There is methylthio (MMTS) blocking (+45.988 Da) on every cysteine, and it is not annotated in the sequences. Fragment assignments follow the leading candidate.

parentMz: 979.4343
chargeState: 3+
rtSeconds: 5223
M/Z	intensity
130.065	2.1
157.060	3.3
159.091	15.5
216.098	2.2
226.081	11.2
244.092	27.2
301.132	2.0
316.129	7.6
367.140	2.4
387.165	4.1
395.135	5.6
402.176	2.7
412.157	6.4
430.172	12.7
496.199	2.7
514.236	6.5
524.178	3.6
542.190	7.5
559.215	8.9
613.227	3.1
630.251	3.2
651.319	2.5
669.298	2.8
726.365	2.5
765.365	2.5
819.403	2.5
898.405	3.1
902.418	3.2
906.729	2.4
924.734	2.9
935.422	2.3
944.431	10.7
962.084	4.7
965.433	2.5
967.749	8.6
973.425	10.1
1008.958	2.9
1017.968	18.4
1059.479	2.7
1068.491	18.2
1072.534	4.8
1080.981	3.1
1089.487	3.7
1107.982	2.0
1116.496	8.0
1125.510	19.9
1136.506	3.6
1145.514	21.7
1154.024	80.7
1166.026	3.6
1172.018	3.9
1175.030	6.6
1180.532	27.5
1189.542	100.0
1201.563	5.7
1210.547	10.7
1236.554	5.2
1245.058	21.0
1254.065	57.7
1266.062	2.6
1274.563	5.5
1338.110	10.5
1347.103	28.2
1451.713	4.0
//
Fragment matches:
1189.542	y21^2
1154.024	y20^2
1254.065	y22^2
1347.103	y23^2
1180.532	y21-18^2
244.092	b2
1145.514	y20-17^2
1245.058	y22-18^2
1125.510	y19^2
1017.968	y17^2
1068.491	y18^2
159.091	imm W
430.172	b3
226.081	b2-18
944.431	y16^2
973.425	precursor-18^3
559.215	b4
316.129	int WE
542.190	b4-17
412.157	b3-18
1201.563	y10
1072.534	y9
387.165	int WEA
1451.713	y12
630.251	b5
902.418	y7
898.405	y23^3
613.227	b5-17
1008.958	y17-18^2
1059.479	y18-18^2
402.176	a3
765.365	y6
819.403	y14^2
651.319	y5
726.365	y12^2
935.422	y16-18^2
216.098	a2
Peptide call: [+42.0106]-SNWEAGNTFTCSVLHEGLHNHHTEK [0.75]
Measured neutral mass: 2935.281 Da

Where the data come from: The digestion used trypsin. The instrument was LTQ Orbitrap Elite.